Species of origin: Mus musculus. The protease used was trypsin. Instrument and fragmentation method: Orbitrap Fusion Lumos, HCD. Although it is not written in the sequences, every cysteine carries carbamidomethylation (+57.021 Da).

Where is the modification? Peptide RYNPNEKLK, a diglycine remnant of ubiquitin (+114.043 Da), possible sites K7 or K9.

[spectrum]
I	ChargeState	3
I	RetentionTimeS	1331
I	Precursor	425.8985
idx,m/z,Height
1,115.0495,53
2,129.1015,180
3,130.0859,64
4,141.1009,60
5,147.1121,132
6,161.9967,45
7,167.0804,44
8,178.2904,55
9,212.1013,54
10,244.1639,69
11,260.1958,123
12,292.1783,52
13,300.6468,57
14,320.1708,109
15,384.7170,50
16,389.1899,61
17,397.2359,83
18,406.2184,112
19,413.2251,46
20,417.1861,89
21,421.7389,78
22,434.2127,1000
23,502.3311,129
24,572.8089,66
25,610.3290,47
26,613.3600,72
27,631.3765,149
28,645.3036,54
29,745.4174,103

The modification must be on K7, not on K9, to fit y1 at 147.1121 and y2 at 260.1958. K7 bears the modification, and the peptide is RYNPNEK(gg)LK.

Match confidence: 0.99
Fragment assignments:
ion	m/z
y1	147.1121
y2	260.1958
y3	502.3311
y4	631.3765
y5	745.4174
y6++	421.7389
b2	320.1708
b3	434.2127
b5	645.3036
y1-H2O	129.1015
y1-NH3	130.0859
y4-H2O	613.3600
y6-NH3++	413.2251
b3-NH3	417.1861
a2	292.1783
a3	406.2184
int. NP	212.1013